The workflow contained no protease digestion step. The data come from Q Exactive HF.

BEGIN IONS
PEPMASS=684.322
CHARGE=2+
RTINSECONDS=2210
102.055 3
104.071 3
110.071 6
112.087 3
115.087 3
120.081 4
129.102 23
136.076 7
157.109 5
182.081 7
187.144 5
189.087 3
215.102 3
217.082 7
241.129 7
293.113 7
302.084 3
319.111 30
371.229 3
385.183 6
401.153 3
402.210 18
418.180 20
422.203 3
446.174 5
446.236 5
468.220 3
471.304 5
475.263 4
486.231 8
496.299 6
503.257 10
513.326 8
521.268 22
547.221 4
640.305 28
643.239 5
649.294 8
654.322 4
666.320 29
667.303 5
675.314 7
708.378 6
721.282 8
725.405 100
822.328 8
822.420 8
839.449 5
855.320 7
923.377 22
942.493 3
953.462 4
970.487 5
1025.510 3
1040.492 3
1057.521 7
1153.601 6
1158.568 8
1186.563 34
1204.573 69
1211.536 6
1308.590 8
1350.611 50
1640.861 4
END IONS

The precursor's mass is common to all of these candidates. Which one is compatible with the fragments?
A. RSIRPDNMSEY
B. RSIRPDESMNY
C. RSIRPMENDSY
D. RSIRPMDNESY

Pick A, RSIRPDNMSEY.

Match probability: 99%
Assignments: 102.055 immonium E, 112.087 immonium R-NH3, 136.076 immonium Y, 182.081 y1, 293.113 y2-H2O, 496.299 b4-NH3, 513.326 b4, 643.239 y5, 675.314 parent-H2O++, 708.378 b6-NH3, 725.405 b6, 822.420 b7-NH3, 839.449 b7, 855.320 y7, 942.493 a8, 953.462 b8-NH3, 970.487 b8, 1040.492 b9-NH3, 1057.521 b9, 1158.568 a10, 1186.563 b10, 1211.536 y10